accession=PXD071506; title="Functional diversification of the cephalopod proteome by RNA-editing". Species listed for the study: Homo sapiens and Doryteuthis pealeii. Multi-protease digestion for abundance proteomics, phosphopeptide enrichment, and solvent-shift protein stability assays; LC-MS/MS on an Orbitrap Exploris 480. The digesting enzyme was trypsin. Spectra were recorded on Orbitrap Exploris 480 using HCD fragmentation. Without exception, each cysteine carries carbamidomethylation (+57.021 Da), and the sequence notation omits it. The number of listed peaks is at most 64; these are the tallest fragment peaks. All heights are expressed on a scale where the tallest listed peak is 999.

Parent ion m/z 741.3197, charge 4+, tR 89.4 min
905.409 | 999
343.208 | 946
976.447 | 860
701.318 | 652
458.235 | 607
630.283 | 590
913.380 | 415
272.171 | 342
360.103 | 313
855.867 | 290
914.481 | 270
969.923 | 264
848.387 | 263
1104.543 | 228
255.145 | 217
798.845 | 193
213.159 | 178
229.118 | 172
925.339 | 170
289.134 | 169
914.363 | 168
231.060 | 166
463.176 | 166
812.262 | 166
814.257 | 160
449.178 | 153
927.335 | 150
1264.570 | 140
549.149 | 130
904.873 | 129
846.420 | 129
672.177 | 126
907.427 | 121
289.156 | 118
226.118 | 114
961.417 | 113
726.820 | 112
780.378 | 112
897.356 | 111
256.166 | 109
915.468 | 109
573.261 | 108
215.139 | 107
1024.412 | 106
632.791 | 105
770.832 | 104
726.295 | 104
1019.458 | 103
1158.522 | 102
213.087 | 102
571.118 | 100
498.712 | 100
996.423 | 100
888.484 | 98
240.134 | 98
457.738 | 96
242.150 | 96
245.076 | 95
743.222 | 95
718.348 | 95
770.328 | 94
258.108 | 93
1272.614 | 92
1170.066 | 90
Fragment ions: 272.171 y2 | 343.208 y3 | 458.235 y4 | 573.261 y5 | 630.283 y6 | 701.318 y7 | 848.387 y8 | 905.409 y9 | 976.447 y10 | 1104.543 y11 | 1264.570 y12 | 632.791 y12++ | 726.820 y14++ | 255.145 y2-NH3 | 213.159 internal LV | 229.118 internal EV | 231.060 internal DD | 242.150 internal VAA | 245.076 internal DE | 256.166 internal AAL | 289.134 internal CK | 360.103 internal DDE
Rank 1: MDDEVAALVIDNGS[Phospho]GMCKAGFAGDDAPR
Posterior probability: 90%
Chemical formula: C118H189N34O47PS3
Calculated mass: 2961.2344 Da
Precursor error: +5.2 ppm
Protein match: Beta actin (A4D0I0)
Measured neutral mass: 2961.250 Da